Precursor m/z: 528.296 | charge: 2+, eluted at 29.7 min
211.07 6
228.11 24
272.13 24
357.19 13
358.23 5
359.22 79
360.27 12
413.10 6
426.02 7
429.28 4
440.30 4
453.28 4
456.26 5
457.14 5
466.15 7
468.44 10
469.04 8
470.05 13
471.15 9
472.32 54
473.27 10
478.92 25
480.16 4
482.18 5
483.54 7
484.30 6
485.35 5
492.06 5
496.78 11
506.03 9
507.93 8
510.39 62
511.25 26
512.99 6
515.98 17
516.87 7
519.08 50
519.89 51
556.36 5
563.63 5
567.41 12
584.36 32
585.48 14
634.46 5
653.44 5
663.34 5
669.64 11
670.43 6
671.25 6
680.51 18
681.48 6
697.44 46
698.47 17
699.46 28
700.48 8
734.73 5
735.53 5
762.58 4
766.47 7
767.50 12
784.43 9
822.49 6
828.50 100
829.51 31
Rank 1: VQENILSPR [99%]
Share of listed intensity explained: 60%
Bond coverage: 6 of 8
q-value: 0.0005
Neutral mass: 1054.577 Da
Order taken from the database: N4-I5, P8-R9
Labelled peaks:
- 211.07: b2-17
- 228.11: b2
- 272.13: y2
- 357.19: b3
- 359.22: y3
- 360.27: y3 13C
- 453.28: b4-18
- 472.32: y4
- 473.27: y4 13C
- 478.92: y8^2+
- 519.08: parent-18^2+
- 556.36: a5
- 567.41: y5-18 or b5-17
- 584.36: b5
- 697.44: b6
- 698.47: b6 13C
- 699.46: y6
- 700.48: y6 13C
- 766.47: b7-18
- 767.50: b7-17
- 784.43: b7
- 828.50: y7
- 829.51: y7 13C

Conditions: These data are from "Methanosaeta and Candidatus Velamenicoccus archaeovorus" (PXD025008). Sample details: run type: fraction series; organism: Methanosaeta and Candidatus Velamenicoccus archaeovorus (enrichment culture); material: cells; medium: methanogenic medium with limonene as carbon source; fraction: gel slice 02. The proteins underwent trypsin digestion. The instrument was LTQ Orbitrap Velos, and the fragmentation method was CID. Fragment tolerance: 0.5 m/z.